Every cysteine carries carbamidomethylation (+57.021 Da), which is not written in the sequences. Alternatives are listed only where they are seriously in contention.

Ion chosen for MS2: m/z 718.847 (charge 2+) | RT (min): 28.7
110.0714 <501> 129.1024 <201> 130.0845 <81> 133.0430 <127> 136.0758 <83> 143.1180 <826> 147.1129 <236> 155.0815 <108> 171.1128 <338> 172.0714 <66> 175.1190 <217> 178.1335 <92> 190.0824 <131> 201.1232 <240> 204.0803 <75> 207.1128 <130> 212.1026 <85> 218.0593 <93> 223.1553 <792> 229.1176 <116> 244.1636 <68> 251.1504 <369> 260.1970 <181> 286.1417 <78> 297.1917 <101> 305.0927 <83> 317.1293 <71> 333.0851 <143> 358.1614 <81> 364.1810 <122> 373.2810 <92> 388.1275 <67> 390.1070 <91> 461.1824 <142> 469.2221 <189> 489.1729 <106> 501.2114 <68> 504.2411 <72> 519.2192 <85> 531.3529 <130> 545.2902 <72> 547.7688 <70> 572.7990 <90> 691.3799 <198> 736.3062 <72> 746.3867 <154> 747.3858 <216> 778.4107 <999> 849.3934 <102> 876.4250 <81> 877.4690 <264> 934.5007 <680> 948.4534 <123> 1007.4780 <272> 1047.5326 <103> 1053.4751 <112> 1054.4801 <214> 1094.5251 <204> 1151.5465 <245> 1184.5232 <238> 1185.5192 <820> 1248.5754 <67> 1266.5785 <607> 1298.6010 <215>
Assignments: y1 (147.1129) | y2 (260.1970) | y3 (373.2810) | y5 (531.3529) | y6 (691.3799) | y7 (778.4107) | y8 (877.4690) | y9 (934.5007) | y10 (1094.5251) | y10++ (547.7688) | y11 (1151.5465) | y12 (1266.5785) | b2 (171.1128) | b3 (286.1417) | y1-H2O (129.1024) | y1-NH3 (130.0845) | y12-H2O (1248.5754) | a2 (143.1180) | GC internal (218.0593) | CGV internal (317.1293) | N(deam)GC internal (333.0851) | N(deam)GCG internal (390.1070) | imm. C(cam) (133.0430)
Best candidate: AVN(deam)GCGVSCSALLK
Certainty: confident
Mods: deamidation on N3 | Bond coverage: 11 of 13 | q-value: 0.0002 | Observed mass: 1435.679 Da

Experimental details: The sample analysed here came from Bos taurus. Recorded for this sample: strain: Holstein; material: rumen epithelium. Digest: trypsin. Acquisition: HCD on Q Exactive HF.